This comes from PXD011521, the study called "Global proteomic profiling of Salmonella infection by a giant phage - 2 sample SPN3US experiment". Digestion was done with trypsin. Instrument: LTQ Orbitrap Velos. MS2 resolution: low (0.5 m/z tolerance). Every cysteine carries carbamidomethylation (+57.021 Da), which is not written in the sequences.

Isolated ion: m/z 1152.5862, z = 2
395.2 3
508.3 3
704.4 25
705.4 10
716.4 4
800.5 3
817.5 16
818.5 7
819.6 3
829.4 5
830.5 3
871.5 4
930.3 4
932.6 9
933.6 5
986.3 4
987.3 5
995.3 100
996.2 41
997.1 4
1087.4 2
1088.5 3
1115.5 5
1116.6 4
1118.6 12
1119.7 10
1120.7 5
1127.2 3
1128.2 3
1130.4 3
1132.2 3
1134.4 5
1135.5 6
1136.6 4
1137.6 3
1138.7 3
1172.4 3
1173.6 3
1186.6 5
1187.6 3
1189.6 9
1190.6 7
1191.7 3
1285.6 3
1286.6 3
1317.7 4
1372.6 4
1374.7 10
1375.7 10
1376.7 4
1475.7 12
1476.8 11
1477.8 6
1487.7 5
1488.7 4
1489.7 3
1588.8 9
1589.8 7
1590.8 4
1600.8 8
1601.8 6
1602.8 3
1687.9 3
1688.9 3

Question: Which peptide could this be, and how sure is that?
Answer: WEPGFVITGQAWDLPVLGYR, probability 99%

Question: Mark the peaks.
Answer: [(508.3, "y4"), (704.4, "y6"), (705.4, "y6 isotope"), (716.4, "b6"), (800.5, "y7-NH3"), (817.5, "y7"), (818.5, "y7 isotope"), (829.4, "b7"), (830.5, "b7 isotope"), (930.3, "b8"), (932.6, "y8"), (933.6, "y8 isotope"), (995.3, "y18++"), (1115.5, "b10"), (1116.6, "b10 isotope"), (1118.6, "y9"), (1119.7, "y9 isotope"), (1186.6, "b11"), (1187.6, "b11 isotope"), (1189.6, "y10"), (1190.6, "y10 isotope"), (1317.7, "y11"), (1372.6, "b12"), (1374.7, "y12"), (1375.7, "y12 isotope"), (1475.7, "y13"), (1476.8, "y13 isotope"), (1487.7, "b13"), (1488.7, "b13 isotope"), (1588.8, "y14"), (1589.8, "y14 isotope"), (1600.8, "b14"), (1601.8, "b14 isotope"), (1687.9, "y15"), (1688.9, "y15 isotope")]

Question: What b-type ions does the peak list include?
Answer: b6, b7, b8, b10, b11, b12, b13 and b14.

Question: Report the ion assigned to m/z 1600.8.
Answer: m/z 1600.8 represents b14, namely the first 14 residues (WEPGFVITGQAWDL), charge 1+.

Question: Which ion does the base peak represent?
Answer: At m/z 995.3 the ion is y18++, which denotes the last 18 residues (PGFVITGQAWDLPVLGYR), charge 2+.

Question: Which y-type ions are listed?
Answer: y4, y6, y7, y8, y9, y10, y11, y12, y13, y14, y15 and y18.